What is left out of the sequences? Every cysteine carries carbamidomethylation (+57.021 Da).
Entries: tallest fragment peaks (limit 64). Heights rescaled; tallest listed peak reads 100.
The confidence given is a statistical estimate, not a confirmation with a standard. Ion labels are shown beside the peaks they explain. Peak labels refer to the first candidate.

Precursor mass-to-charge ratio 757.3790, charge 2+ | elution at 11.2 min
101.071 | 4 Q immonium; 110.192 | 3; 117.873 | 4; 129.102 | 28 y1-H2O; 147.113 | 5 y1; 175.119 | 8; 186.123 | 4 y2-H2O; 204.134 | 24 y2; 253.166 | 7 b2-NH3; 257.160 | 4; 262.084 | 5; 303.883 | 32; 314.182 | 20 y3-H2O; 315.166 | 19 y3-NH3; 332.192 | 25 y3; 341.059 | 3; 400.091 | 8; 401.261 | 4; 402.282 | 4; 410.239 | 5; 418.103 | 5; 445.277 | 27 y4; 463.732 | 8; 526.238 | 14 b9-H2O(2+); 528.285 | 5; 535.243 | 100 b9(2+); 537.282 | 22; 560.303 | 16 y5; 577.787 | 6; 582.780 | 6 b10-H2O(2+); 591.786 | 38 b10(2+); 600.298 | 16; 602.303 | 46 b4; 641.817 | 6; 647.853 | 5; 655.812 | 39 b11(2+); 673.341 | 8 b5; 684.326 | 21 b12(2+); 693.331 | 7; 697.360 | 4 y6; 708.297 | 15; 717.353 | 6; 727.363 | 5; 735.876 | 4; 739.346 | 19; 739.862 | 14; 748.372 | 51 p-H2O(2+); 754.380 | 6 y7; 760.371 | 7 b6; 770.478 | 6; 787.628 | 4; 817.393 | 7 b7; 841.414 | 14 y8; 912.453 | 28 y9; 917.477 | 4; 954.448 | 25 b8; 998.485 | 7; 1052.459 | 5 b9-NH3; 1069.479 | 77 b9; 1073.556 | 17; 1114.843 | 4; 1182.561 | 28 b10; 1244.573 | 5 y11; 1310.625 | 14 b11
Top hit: LRNW(+31.99)ASGHDLQGK
Estimated probability: 90%
Mods: dioxidation on W4 | Chemical formula: C64H100N22O21 | Theoretical neutral mass: 1512.7433 Da | Error: +0.1 ppm | Explained intensity: 73% | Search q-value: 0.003 | Protein's organism: Homo sapiens | Neutral mass: 1512.743 Da | Order not fixed by the main ion series: L1-R2, N3-W4

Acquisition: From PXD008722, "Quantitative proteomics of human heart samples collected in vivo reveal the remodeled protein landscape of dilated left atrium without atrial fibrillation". The material is from Homo sapiens. Recorded for this sample: material: right atrium biopsy; clinical group: mitral valve regurgitation; fraction: 7. The protein sample was treated with trypsin for digestion. Acquisition details: instrument Q Exactive, fragmentation HCD.